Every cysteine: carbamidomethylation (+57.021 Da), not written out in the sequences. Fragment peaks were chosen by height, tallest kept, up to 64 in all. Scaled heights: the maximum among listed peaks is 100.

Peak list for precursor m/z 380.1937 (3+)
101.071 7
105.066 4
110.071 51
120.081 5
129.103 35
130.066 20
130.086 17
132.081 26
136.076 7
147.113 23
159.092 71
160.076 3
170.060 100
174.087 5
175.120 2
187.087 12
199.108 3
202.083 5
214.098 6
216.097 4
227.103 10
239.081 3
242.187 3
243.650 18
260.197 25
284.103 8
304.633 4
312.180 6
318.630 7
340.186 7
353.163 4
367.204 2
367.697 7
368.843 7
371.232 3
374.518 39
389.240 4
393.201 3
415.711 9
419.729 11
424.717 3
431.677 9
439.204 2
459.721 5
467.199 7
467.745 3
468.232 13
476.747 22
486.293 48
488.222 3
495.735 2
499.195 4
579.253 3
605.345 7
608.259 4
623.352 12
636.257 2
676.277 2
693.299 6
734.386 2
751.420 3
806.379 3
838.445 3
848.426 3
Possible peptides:
* WNSQHPELK | high
Modified residues: none | Molecular formula: C51H75N15O15 | Precursor mass error: +2.2 ppm | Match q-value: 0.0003 | Cleavage: one end was not made by the enzyme | Order not shown by the fragments: S3-Q4
Marked peaks:
- y1, 147.113
- y2, 260.197
- y3, 389.240
- y4, 486.293
- y4^2, 243.650
- y5, 623.352
- y5^2, 312.180
- y7, 838.445
- y7^2, 419.729
- y8^2, 476.747
- y1-H2O, 129.103
- y1-NH3, 130.086
- y2-H2O, 242.187
- y3-H2O, 371.232
- y5-H2O, 605.345
- y6-NH3, 734.386
- y6-H2O^2, 367.204
- y6-NH3^2, 367.697
- y8-H2O^2, 467.745
- y8-NH3^2, 468.232
- b2-NH3, 284.103
- b4-NH3, 499.195
- b5-NH3, 636.257
- b5-NH3^2, 318.630
- b7-NH3^2, 431.677
- b8-NH3^2, 488.222
- prec-NH3^3, 374.518
- int(NS-CO), 174.087
- int(PE-CO), 199.108
- int(NS), 202.083
- int(SQ), 216.097
- int(PE), 227.103
- int(PEL), 340.186
- int(NSQH), 467.199
- imm(Q), 101.071
- imm(H), 110.071
- imm(W), 159.092

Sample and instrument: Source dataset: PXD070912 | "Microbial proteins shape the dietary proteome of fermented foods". Experimental condition: material: tempeh; extract: SDS lysate, S-Trap tryptic peptides. Cleaved with trypsin. MS/MS on Orbitrap Exploris 480, fragmentation by HCD.